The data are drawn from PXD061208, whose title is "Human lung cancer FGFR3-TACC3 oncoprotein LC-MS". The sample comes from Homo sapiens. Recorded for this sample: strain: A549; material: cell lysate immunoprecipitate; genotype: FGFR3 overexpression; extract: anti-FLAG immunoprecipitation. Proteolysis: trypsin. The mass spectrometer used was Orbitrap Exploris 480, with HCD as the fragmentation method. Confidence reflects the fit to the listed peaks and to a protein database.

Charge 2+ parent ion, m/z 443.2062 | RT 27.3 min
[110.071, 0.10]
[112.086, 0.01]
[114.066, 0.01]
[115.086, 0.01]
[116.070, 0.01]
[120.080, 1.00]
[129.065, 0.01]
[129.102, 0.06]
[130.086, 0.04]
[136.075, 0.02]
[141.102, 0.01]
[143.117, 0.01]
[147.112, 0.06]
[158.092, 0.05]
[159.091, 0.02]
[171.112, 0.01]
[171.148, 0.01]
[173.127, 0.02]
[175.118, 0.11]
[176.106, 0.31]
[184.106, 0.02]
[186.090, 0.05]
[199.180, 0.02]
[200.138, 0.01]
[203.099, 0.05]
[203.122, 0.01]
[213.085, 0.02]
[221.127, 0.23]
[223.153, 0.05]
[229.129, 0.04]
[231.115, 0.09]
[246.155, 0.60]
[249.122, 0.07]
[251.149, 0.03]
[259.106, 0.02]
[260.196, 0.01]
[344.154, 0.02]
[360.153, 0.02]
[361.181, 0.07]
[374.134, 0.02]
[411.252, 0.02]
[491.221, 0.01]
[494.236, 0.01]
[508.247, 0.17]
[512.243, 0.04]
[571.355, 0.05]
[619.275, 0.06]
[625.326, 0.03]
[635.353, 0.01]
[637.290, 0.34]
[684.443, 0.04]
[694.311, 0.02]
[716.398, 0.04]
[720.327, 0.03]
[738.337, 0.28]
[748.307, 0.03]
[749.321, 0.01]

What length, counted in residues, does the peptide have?
The peptide is 7 residues long.

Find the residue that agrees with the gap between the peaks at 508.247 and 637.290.
A difference of 129.043 is observed; it matches glutamate (E), residue mass 129.043.

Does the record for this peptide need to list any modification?
No modification to report.

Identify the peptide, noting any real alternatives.
FTEFDAR
Conf.: near certain, 99%

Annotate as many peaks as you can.
112.086 immonium R-NH3
120.080 immonium F
158.092 y1-NH3
175.118 y1
221.127 a2
229.129 y2-NH3
246.155 y2
249.122 b2
344.154 y3-NH3
360.153 b3-H2O
361.181 y3
491.221 y4-NH3
508.247 y4
619.275 y5-H2O
637.290 y5
720.327 y6-H2O
738.337 y6

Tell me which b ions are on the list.
b2.

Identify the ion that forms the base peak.
The peak at m/z 120.080 is the ion immonium F, which here means the immonium ion of phenylalanine.